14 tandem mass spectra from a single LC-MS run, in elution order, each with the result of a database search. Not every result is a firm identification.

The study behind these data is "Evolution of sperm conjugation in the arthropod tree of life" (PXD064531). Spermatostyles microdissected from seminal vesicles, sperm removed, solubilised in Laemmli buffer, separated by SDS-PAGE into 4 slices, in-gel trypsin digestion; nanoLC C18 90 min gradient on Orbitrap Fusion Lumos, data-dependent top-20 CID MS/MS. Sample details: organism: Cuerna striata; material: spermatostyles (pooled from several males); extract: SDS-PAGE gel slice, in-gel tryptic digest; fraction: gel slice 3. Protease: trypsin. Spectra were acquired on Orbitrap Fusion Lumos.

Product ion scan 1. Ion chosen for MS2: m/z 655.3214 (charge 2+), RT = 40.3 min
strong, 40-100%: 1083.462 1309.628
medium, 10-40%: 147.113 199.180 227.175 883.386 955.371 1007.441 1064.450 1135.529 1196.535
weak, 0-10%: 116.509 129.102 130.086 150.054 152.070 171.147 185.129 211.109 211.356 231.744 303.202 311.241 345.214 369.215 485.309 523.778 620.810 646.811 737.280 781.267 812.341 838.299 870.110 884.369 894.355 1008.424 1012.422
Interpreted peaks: 1309.628 -> p, 1083.462 -> y11, 1196.535 -> y12, 199.180 -> a2, 1064.450 -> b11, 147.113 -> y1, 883.386 -> y9, 1007.441 -> b10, 227.175 -> b2, 129.102 -> y1-H2O, 1012.422 -> y10, 303.202 -> y3, 130.086 -> y1-NH3, 812.341 -> y8, 646.811 -> p-NH3 2+, 185.129 -> internal-LA
What it could be: {"ILAEANNSGDGVK with a sodium ion in place of a proton (+21.982 Da); the site is not settled": 0.90}

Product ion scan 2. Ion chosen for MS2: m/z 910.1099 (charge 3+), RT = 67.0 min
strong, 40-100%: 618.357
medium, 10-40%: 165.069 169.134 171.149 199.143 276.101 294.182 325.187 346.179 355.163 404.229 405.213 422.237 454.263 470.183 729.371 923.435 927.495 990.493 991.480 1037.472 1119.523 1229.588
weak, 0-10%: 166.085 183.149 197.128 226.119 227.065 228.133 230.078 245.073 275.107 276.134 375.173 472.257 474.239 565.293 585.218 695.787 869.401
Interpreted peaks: 618.357 -> y5, 325.187 -> internal-QPV, 405.213 -> y3-NH3, 1119.523 -> y9, 346.179 -> b3, 276.101 -> internal-M[Oxidation]Q, 404.229 -> y3-H2O, 294.182 -> y2, 990.493 -> y8, 171.149 -> a2, 422.237 -> y3, 199.143 -> b2, 454.263 -> internal-PIKN[Deamidated], 927.495 -> b8, 355.163 -> internal-EQP, 169.134 -> internal-PV-CO, 472.257 -> internal-PVQF, 474.239 -> b4, 228.133 -> internal-VQ, 226.119 -> internal-QP, 197.128 -> internal-PV, 230.078 -> internal-DN, 276.134 -> internal-QF
What it could be: {"VVM[Oxidation]QPIKN[Deamidated]PGAEDNVEDEQPVQFK": 0.85, "other": 0.15}

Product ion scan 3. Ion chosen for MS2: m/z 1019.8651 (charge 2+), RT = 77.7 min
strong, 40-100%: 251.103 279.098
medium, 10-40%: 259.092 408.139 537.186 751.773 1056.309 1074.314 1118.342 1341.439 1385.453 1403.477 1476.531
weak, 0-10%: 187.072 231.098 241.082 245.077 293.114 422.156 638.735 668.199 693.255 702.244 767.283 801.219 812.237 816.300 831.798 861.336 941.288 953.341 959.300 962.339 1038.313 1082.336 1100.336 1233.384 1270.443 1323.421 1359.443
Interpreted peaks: 251.103 -> a2, 279.098 -> b2, 408.139 -> b3, 259.092 -> internal-EE, 1403.477 -> y14, 537.186 -> b4, 1385.453 -> y14-H2O, 1476.531 -> b13, 1118.342 -> y11, 245.077 -> y2-H2O, 293.114 -> internal-YE, 801.219 -> y8, 1100.336 -> y11-H2O, 241.082 -> internal-EE-H2O, 231.098 -> internal-TE, 187.072 -> internal-GE, 422.156 -> internal-YEE
What it could be: {"DYEEVGLDSTEAEGEGGED, carrying a calcium ion in place of two protons (+37.947 Da) at an undetermined site": 0.40, "other": 0.60}

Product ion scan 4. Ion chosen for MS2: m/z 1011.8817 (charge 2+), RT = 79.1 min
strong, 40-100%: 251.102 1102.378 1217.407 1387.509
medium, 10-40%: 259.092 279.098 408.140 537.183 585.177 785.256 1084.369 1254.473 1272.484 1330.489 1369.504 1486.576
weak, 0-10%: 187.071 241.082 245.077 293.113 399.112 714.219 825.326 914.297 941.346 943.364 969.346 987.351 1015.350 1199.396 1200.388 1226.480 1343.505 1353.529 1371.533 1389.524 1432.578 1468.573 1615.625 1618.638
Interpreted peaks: none made
What it could be: unknown

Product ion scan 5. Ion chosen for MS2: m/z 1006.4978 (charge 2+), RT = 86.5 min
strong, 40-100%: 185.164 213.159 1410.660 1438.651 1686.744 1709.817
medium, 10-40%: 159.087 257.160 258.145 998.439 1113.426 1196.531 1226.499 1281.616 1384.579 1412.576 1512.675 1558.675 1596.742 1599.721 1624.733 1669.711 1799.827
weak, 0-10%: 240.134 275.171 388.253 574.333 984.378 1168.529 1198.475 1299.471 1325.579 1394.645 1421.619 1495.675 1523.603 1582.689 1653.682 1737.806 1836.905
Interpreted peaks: 1438.651 -> b13, 1709.817 -> a15, 1410.660 -> a13, 185.164 -> a2, 1686.744 -> y14, 213.159 -> b2, 1596.742 -> a14, 258.145 -> y2-NH3, 1624.733 -> b14, 1512.675 -> y12, 1799.827 -> y15, 257.160 -> y2-H2O, 1599.721 -> y13, 1669.711 -> y14-NH3, 1495.675 -> y12-NH3, 275.171 -> y2, 574.333 -> y4, 388.253 -> y3, 1421.619 -> b13-NH3, 1737.806 -> b15, 1582.689 -> y13-NH3
What it could be: {"IVISSNNNMNSIEWLQK and a sodium ion in place of a proton (+21.982 Da), position not fixed by the fragments": 0.40, "other": 0.60}

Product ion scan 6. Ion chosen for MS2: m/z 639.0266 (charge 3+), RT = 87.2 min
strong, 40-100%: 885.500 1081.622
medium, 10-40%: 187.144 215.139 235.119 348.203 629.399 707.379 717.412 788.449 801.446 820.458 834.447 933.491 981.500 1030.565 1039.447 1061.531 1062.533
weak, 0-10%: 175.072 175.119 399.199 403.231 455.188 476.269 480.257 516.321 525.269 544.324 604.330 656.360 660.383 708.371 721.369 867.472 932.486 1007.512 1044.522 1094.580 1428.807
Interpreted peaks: 885.500 -> y8, 1081.622 -> y10, 187.144 -> internal-TL-CO, 235.119 -> internal-PH, 788.449 -> y7, 717.412 -> y6, 348.203 -> internal-LPH, 834.447 -> b8, 215.139 -> internal-TL, 1030.565 -> b10, 544.324 -> internal-PHLPV, 721.369 -> b7, 1428.807 -> y13, 525.269 -> internal-PALQD, 604.330 -> y5, 175.072 -> b2, 476.269 -> y4
What it could be: {"SSAQLPHLPVPALQDTLK": 0.99}

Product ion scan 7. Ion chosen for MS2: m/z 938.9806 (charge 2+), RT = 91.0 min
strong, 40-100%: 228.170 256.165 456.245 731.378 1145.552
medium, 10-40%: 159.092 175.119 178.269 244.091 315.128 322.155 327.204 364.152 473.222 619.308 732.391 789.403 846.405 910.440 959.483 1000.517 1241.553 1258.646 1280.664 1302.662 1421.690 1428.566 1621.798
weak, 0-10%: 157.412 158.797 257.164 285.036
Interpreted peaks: 731.378 -> y7, 228.170 -> a2, 456.245 -> b4, 256.165 -> b2, 327.204 -> b3, 1621.798 -> y14, 1258.646 -> y11, 175.119 -> y1, 959.483 -> y9, 846.405 -> y8, 159.092 -> W immonium, 364.152 -> internal-AEY, 619.308 -> b5, 732.391 -> b6
What it could be: {"[Carbamidomethyl]-VVAEYIWIDGTGQNVR": 0.70, "other": 0.30}

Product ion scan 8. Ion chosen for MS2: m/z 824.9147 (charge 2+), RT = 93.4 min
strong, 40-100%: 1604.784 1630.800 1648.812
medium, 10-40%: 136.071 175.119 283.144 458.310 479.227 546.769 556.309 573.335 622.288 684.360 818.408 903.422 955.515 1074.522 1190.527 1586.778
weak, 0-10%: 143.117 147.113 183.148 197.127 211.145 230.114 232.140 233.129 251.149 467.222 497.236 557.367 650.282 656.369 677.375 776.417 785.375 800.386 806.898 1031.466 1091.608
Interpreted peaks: none made
What it could be: not identified

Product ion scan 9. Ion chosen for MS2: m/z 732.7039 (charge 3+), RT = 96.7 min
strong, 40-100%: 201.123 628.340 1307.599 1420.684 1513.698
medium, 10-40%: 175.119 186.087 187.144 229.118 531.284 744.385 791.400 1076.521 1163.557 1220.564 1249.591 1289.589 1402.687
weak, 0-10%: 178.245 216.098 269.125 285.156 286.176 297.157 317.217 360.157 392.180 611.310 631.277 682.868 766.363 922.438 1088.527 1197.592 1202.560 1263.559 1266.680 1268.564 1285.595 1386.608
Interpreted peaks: 1513.698 -> y13, 186.087 -> b2, 744.385 -> y7, 285.156 -> b3, 1285.595 -> y11, 1268.564 -> y11-NH3, 317.217 -> y3
What it could be: {"ANVTALLPMYENLPSENAVK, carrying a sodium ion in place of a proton (+21.982 Da) at an undetermined site": 0.40, "other": 0.60}

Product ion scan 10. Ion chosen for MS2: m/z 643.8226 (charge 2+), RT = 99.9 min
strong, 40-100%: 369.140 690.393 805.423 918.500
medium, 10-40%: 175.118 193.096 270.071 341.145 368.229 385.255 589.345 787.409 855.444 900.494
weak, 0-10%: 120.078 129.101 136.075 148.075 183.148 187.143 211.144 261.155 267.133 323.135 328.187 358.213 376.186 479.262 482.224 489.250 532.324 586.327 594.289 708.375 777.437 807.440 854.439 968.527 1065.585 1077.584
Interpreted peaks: 805.423 -> y7, 690.393 -> y6, 918.500 -> y8, 369.140 -> b4, 385.255 -> y3, 341.145 -> a4, 589.345 -> y5, 270.071 -> b3, 368.229 -> y3-NH3, 787.409 -> y7-H2O, 175.118 -> y1, 900.494 -> y8-H2O, 532.324 -> y4, 183.148 -> internal-PI-CO, 482.224 -> b5, 211.144 -> internal-PI, 358.213 -> internal-FPI, 328.187 -> internal-DVL
What it could be: {"GN[Ammonia-loss]DVLDTGFPIR": 0.70, "other": 0.30}

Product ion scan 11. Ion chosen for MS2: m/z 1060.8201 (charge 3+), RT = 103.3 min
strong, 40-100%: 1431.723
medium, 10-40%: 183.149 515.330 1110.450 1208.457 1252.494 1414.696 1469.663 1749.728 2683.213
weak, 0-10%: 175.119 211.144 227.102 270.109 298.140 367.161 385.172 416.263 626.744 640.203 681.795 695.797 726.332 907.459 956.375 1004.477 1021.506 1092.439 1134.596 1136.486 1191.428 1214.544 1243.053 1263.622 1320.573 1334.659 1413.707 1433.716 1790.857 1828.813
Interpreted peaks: 1431.723 -> y12, 515.330 -> y4, 2683.213 -> y23, 183.149 -> internal-PI-CO, 1749.728 -> b16, 1414.696 -> y12-NH3, 227.102 -> internal-EP, 1021.506 -> y8, 270.109 -> b3-H2O, 175.119 -> y1, 1134.596 -> y9, 385.172 -> b4, 367.161 -> b4-H2O, 298.140 -> internal-PAE, 907.459 -> y7, 211.144 -> internal-PI, 416.263 -> y3, 1243.053 -> y21 2+, 1263.622 -> y10, 1790.857 -> y15, 1004.477 -> y8-NH3, 1334.659 -> y11, 1214.544 -> y20 2+, 1413.707 -> y12-H2O
What it could be: {"ASEPIPTGELNNEPFDPAELNNYDVLQR, carrying a calcium ion in place of two protons (+37.947 Da) at an undetermined site": 0.90}

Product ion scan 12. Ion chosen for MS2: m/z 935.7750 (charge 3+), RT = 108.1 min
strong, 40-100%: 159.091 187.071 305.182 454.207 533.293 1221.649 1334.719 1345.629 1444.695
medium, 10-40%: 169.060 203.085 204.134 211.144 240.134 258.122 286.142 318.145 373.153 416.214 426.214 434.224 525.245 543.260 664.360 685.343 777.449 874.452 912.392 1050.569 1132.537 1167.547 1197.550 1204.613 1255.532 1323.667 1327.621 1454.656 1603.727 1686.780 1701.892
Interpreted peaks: 159.091 -> W immonium, 305.182 -> y3, 187.071 -> b2, 454.207 -> b4-H2O, 533.293 -> y5, 434.224 -> y4, 543.260 -> b5, 204.134 -> y2, 286.142 -> b3, 416.214 -> y4-H2O, 1323.667 -> y12, 1255.532 -> b11, 525.245 -> b5-H2O, 1167.547 -> y21 2+, 258.122 -> internal-WA, 169.060 -> b2-H2O, 874.452 -> y8
What it could be: {"EGVWAVSDQFNQVSSQFNNIVETGK + a sodium ion in place of a proton (+21.982 Da) (site open)": 0.40, "other": 0.60}

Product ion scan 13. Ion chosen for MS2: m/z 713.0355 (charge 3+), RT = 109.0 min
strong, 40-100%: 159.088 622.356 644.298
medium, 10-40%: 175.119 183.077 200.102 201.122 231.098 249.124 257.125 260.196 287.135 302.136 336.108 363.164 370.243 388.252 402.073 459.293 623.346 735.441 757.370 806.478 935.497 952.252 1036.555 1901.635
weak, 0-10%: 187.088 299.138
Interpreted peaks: 644.298 -> b6, 622.356 -> y5, 459.293 -> y4, 735.441 -> y6, 806.478 -> y7, 370.243 -> y3-H2O, 1036.555 -> y9, 257.125 -> b2, 260.196 -> y2, 363.164 -> internal-YAQ, 388.252 -> y3, 231.098 -> internal-TE, 287.135 -> internal-SQA, 200.102 -> internal-QA, 302.136 -> internal-ATE
What it could be: {"[Carbamidomethyl]-AQTSQALWSATEALYAQLK": 0.55, "other": 0.45}

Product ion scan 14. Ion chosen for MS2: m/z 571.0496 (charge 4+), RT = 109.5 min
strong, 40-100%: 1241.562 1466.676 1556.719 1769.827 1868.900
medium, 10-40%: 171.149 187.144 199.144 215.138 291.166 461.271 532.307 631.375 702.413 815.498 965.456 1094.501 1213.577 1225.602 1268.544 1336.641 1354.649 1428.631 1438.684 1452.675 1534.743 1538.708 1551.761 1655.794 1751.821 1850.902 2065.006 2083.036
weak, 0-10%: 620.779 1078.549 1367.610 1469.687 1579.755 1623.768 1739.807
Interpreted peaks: 1466.676 -> b13, 1556.719 -> y15, 1868.900 -> y18, 1769.827 -> y17, 1241.562 -> b11, 1094.501 -> b10, 532.307 -> y6, 702.413 -> y8, 1551.761 -> a14, 171.149 -> a2, 1354.649 -> y13, 631.375 -> y7, 2083.036 -> y20, 1438.684 -> a13, 187.144 -> internal-TL-CO, 1850.902 -> y18-H2O, 461.271 -> y5, 1336.641 -> y13-H2O, 1655.794 -> y16, 1538.708 -> y15-H2O, 1751.821 -> y17-H2O, 1452.675 -> y14-NH3, 2065.006 -> y20-H2O, 215.138 -> internal-TL, 1213.577 -> a11, 815.498 -> y9, 291.166 -> y3, 199.144 -> b2, 1579.755 -> b14, 1469.687 -> y14
What it could be: {"VVTLVNVSDEFPQIAVAGLGSK with a calcium ion in place of two protons (+37.947 Da) (unlocalised)": 0.90}